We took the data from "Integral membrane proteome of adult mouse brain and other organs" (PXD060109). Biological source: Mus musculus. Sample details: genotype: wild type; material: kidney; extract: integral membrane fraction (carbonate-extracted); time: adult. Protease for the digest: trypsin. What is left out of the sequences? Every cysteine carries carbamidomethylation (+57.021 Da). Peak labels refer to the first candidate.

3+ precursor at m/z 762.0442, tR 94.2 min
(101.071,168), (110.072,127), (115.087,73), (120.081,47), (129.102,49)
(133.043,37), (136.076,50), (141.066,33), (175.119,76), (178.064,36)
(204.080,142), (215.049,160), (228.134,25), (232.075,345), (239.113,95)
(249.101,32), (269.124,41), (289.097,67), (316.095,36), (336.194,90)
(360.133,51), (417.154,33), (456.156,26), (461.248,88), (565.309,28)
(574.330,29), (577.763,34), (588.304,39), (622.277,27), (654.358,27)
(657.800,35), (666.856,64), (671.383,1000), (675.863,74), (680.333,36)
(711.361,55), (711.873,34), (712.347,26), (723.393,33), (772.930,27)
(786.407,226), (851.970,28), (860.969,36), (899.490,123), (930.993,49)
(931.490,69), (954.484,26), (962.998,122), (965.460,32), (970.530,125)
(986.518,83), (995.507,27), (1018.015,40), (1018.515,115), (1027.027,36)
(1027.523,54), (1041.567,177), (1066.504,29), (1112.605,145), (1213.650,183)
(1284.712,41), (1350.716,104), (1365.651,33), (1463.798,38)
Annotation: immonium Q = 101.071; immonium H = 110.072; immonium C(cam) = 133.043; y_1 = 175.119; a_2 = 204.080; b_2 = 232.075; int(HT) = 239.113; int(CQ) = 289.097; y_7++ = 336.194; b_3 = 360.133; b_4 = 417.154; y_5 = 461.248; y_6 = 574.330; b_11-H2O++ = 577.763; b_12++ = 622.277; y_7-NH3 = 654.358; b_13++ = 657.800; y_14-H2O++ = 666.856; y_7 = 671.383; y_14++ = 675.863; y_15-H2O++ = 723.393; y_16-H2O++ = 772.930; y_8 = 786.407; y_18-H2O++ = 851.970; y_18++ = 860.969; y_9 = 899.490; y_20-CH4SO++ = 930.993; y_20-CH4SO++ isotope = 931.490; y_20-NH3++ = 954.484; y_20++ = 962.998; y_10 = 970.530; y_21-H2O++ = 1018.015; y_21-NH3++ = 1018.515; y_21++ = 1027.027; y_21++ isotope = 1027.523; y_11 = 1041.567; y_12 = 1112.605; y_13 = 1213.650; y_14 = 1350.716; y_15 = 1463.798
Best candidate: ACQGM[Oxidation]SAVIHTAAAIDPLGAASR [0.99]
Modified residues: oxidation on M5
Molecular formula: C94H158N30O32S2
Theoretical neutral mass: 2283.1100 Da
Matched intensity: 80%
Residues whose order the peaks leave open: A1-C2, S6-V8, G19-S22